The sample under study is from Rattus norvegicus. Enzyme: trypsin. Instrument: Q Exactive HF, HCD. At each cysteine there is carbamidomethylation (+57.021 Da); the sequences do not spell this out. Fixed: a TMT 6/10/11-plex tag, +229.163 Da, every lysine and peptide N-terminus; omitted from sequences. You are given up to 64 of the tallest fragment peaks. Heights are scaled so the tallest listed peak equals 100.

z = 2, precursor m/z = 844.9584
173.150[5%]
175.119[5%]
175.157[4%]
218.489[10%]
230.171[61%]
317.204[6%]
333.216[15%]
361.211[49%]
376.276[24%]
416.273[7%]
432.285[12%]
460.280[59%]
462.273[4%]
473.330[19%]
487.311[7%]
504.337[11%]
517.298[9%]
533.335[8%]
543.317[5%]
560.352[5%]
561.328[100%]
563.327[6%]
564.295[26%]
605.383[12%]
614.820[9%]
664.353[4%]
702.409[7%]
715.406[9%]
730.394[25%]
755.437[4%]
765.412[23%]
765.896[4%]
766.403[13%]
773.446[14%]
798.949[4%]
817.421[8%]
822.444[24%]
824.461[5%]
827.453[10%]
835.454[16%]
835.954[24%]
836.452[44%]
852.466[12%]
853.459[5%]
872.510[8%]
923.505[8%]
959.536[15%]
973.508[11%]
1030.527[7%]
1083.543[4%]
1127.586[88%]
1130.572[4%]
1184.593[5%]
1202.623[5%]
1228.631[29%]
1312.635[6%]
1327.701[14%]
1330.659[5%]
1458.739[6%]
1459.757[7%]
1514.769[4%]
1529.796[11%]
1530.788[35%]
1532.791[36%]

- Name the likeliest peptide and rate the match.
  SVAGADSPQSSPK
Confidence: 90%

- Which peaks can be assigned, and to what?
  intact tag 230.171
b1 317.204
y1 376.276
b2 416.273
y2 473.330
b3 487.311
y3 560.352
y9-18^2+ 564.295
b6 730.394
b7 817.421
p-18^2+ 835.954
p-17^2+ 836.452
y6 872.510
y7 959.536
y9-18 1127.586
y10-18 1184.593
y10 1202.623